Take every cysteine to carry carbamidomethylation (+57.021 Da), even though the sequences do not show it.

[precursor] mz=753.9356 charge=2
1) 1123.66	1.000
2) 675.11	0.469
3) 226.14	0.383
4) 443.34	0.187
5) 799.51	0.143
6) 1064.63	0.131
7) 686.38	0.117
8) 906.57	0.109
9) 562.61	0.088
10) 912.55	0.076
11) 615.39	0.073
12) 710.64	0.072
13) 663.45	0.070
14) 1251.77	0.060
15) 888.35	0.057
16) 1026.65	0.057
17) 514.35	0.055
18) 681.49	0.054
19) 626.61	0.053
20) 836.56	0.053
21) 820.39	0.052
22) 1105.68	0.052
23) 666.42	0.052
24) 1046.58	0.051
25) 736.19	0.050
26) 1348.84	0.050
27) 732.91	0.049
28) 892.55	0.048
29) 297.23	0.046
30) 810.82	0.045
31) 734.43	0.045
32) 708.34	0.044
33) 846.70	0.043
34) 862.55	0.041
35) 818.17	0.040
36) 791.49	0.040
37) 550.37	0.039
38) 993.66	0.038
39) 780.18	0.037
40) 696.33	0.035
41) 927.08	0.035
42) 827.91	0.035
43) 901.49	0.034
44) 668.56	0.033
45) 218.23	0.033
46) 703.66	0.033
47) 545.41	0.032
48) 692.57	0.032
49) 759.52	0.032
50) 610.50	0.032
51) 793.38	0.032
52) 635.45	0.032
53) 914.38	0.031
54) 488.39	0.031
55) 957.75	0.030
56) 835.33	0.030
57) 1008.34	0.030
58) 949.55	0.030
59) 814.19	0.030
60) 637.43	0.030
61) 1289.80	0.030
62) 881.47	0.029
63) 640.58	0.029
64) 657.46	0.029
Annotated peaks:
- y2 +AK, 218.23
- y4 +PQ, 443.34
- y5 +A, 514.35
- y6 +T, 615.39
- y7 +A, 686.38
- y8 +L, 799.51
- y9 +I, 912.55
- y10 +N, 1026.65
- y11 +P, 1123.66
- y11^2, 562.61
- y12 +K, 1251.77
- y13 +P, 1348.84
- y13^2, 675.11
- b7, 708.34
- b9 +LA, 892.55
- b10 +T, 993.66
- b11 +A, 1064.63
- b13 +PQ, 1289.80
- y11-18, 1105.68
- b11-18, 1046.58
Top hit: SAPKPNILATAPQAK (confidence 99%)
Calculated mass: 1505.8566 Da; Precursor mass error: +0.0 ppm; Cleavages seen: 11 of 14; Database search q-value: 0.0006; Protein's organism: Pogona vitticeps; Order not shown by the fragments: S1-A2, P12-Q13, A14-K15

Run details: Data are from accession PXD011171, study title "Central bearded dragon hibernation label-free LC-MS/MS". The sample analysed here came from Pogona vitticeps. For digestion, trypsin was used. Spectrometer: Orbitrap Fusion Lumos. The fragment scans are low resolution (about ±0.5 m/z).